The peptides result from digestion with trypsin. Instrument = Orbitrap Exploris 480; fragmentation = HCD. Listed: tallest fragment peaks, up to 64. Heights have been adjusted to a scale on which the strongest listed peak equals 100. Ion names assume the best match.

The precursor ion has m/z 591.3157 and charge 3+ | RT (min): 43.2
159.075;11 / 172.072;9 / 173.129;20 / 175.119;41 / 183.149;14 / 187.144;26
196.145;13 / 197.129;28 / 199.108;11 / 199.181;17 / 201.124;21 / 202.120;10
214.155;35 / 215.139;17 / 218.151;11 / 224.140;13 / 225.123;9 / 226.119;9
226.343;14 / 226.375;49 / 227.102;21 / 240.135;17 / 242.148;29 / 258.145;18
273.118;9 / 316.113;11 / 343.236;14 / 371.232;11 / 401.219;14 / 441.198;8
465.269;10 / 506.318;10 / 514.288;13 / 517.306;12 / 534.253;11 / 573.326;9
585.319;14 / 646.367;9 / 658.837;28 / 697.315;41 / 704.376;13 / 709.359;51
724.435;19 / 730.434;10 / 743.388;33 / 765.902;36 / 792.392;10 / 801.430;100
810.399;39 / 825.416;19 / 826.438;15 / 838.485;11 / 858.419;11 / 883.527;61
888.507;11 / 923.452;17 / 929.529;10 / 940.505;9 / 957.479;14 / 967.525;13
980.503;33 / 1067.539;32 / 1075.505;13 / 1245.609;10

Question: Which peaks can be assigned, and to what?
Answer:
- 801.430: y7
- 709.359: y13++
- 175.119: y1
- 765.902: y14++
- 214.155: a2
- 242.148: b2
- 658.837: y12++
- 825.416: b8-H2O
- 585.319: p-H2O+++
- 401.219: y7++
- 704.376: y6
- 224.140: b2-H2O
- 929.529: y8
- 202.120: y3++
- 465.269: y8++
- 225.123: b2-NH3
- 273.118: y2-NH3

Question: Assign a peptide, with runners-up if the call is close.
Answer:
- QLLTGNTDKPIGMIDR	confident, 99%

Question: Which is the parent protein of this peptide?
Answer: Nuclear receptor-interacting protein 1 (NRIP1, P48552), residues 653 to 668.

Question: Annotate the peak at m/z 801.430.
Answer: m/z 801.430 represents y7, namely the last 7 residues (PIGMIDR), charge 1+.

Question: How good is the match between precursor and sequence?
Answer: The m/z calculates to 591.3172, so the error is -2.6 ppm.

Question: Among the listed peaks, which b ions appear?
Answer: b2.